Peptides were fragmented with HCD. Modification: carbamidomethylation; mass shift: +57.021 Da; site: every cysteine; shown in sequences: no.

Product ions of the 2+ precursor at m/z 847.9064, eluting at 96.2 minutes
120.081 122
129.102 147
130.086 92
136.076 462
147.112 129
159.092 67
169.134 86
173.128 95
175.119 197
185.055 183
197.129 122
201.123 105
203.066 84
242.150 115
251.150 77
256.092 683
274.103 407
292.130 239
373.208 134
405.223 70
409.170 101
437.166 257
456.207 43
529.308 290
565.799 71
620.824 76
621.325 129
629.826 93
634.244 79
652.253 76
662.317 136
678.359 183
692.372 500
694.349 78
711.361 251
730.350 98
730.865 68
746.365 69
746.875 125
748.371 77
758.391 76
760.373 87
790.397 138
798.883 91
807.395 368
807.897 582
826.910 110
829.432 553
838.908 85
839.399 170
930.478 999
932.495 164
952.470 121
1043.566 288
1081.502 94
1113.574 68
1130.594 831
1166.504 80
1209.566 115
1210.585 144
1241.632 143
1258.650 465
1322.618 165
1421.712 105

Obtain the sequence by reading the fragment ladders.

The precursor ion at m/z 847.9064 carries charge 2+, so its neutral mass is 1693.798 Da.

y series, C-terminal residue first, counted from water plus a proton (19.018):
y(n) 373.208: +354.190 = a stretch of undetermined residues
y(n) 529.308: +156.100 = R
y(n) 692.372: +163.064 = Y
y(n) 829.432: +137.060 = H
y(n) 930.478: +101.046 = T
y(n) 1043.566: +113.088 = L/I
y(n) 1130.594: +87.028 = S
y(n) 1258.650: +128.056 = Q
y(n) 1421.712: +163.062 = Y
How far from the last y ion to MH+? 273.09 = tentatively S + W, order unknown

The b series is read from the N-terminus and starts from a proton (1.007):
b2 203.066: +202.059 = tentatively A + M, or D + S, order unknown
b3 274.103: +71.037 = A
b4 437.166: +163.063 = Y
b6 652.253: +215.087 = tentatively N + T, or Q + S, order unknown
b(n) 1166.504: +514.251 = a stretch of undetermined residues
b(n) 1322.618: +156.114 = R
Whole peptide (MH+, less water) minus the last b ion: 354.18 = a stretch of undetermined residues

Together the steps give <gap 202.059>AYQSLTHYR<gap 354.190>, with each open stretch written as its mass. Each L may be isoleucine.

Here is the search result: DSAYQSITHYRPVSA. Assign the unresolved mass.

202.059: DS, 202.059 by calculation
354.190: PVSA, 354.190 by calculation
Total: 1693.806 Da calculated, 1693.798 Da from the precursor.

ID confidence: high, 99%
Fragment assignments:
930.478 → y8
1130.594 → y10
256.092 → b3-18
829.432 → y7
692.372 → y6
1258.650 → y11
136.076 → imm(Y)
274.103 → b3
529.308 → y5
1043.566 → y9
437.166 → b4
711.361 → y12(2+)
292.130 → int YQ
185.055 → b2-18
839.399 → precursor-17(2+)
1322.618 → b11
1241.632 → y11-17
790.397 → y14(2+)
373.208 → y4
746.875 → y13(2+)
197.129 → int PV
1421.712 → y12
201.123 → int SI
409.170 → a4
173.128 → int SI-28
629.826 → y11(2+)
169.134 → int PV-28
838.908 → precursor-18(2+)
203.066 → b2
1166.504 → b10
634.244 → b6-18
652.253 → b6
620.824 → y11-18(2+)
565.799 → y10(2+)
1113.574 → y10-17